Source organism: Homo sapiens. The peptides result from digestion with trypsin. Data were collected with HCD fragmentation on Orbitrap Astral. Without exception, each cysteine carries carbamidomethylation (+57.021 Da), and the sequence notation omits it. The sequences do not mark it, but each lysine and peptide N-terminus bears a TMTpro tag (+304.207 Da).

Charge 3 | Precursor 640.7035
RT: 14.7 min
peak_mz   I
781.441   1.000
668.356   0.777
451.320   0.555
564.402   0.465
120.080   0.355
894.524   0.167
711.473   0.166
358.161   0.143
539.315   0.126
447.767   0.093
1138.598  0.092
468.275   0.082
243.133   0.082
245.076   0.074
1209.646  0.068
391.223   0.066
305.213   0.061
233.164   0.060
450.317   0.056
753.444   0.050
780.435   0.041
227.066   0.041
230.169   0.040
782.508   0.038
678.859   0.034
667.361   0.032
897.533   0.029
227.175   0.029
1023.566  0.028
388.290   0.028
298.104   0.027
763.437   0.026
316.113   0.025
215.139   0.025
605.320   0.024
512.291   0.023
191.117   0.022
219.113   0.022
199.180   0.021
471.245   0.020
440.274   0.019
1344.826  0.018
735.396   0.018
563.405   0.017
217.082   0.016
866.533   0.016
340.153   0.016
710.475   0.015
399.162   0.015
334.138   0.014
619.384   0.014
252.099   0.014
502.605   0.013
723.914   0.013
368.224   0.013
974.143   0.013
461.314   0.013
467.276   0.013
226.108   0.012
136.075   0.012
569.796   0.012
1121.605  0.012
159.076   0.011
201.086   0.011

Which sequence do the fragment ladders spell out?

The precursor is at m/z 640.7035, its charge is 3+, and its neutral mass is 1919.089 Da.

Reading from the C-terminal end, the y series starts at water plus a proton (19.018):
y1 451.320: +432.302 = K(+304.21)
y2 564.402: +113.082 = L/I
y3 711.473: +147.071 = F
y4 782.508: +71.035 = A
y5 897.533: +115.025 = D
Difference between MH+ and the last y ion: 1022.56 = a stretch of undetermined residues

b series from the N-terminal end, starting value H+ (1.007):
b1 468.275: +467.268 = Y with the terminal +304.21
b2 539.315: +71.040 = A
b3 668.356: +129.041 = E
b4 781.441: +113.085 = L/I
b5 894.524: +113.083 = L/I
b6 1023.566: +129.042 = E
b7 1138.598: +115.032 = D

YAELLEDAFLK is the matched peptide, and its calculated mass is 1919.090 Da. These steps cannot tell L from I.

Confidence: almost certain
Assigned peaks:
120.080,F immonium
136.075,Y immonium
191.117,internal AF-28
199.180,internal LL-28
201.086,internal AE
215.139,internal EL-28
217.082,internal ED-28
219.113,internal AF
227.066,internal ED-18
227.175,internal LL
243.133,internal EL
245.076,internal ED
298.104,internal EDA-18
305.213,tag ion
316.113,internal EDA
334.138,internal DAF
340.153,internal LED-18
358.161,internal LED
451.320,y1
468.275,b1
471.245,internal LLED
539.315,b2
564.402,y2
668.356,b3
711.473,y3
753.444,a4
763.437,b4-18
781.441,b4
782.508,y4
866.533,a5
894.524,b5
897.533,y5
1023.566,b6
1138.598,b7